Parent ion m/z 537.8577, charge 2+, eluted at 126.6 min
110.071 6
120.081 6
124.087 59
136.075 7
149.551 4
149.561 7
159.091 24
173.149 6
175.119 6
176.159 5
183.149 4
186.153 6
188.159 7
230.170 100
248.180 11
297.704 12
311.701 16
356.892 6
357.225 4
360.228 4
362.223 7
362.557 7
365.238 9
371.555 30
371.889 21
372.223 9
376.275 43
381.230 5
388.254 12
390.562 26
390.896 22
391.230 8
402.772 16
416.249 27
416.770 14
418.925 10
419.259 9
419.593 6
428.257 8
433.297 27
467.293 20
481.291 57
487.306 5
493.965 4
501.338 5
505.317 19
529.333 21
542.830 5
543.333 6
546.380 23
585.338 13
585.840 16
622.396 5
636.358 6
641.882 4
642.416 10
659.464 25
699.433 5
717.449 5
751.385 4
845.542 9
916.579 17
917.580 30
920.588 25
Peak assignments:
376.28,y1
433.30,y2
546.38,y3
659.46,y4
416.25,b3
529.33,b4
642.42,b5
699.43,b6
388.25,a3
501.34,a4
120.08,Imm-F
230.17,whole tag
Interpretation: [Acetyl]-FLILIGK[TMT6plex] [good]
PTMs: acetylation on the N-terminus and a TMT 6/10/11-plex tag on K7 | Elemental formula: C51[13C]4H92N9[15N]O11 | Monoisotopic mass: 1073.7052 Da | Backbone bonds with an ion: 4 of 6 | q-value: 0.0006 | Source protein: Tetraspanin 13 (A0A8D1S7Z8) | Protein positions: 2-8 | Protein's organism: Sus scrofa | Order not fixed by the main ion series: F1-I3

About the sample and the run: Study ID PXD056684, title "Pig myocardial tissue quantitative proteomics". Source species: Sus scrofa domesticus. The study asks how low cumulative doses of doxorubicin affect the myocardium of pigs with pre-existing left ventricular pressure overload from aortic banding. Sixteen pigs were split into control, doxorubicin, banding and banding plus doxorubicin groups, and the heart tissue was analysed by TMT10plex quantitative proteomics, with groups mixed within each multiplex run. Conditions of this sample: strain: Large White; material: myocardial tissue. Peptides were generated by digestion with trypsin. Fragment spectra were generated by HCD and measured on Orbitrap Fusion.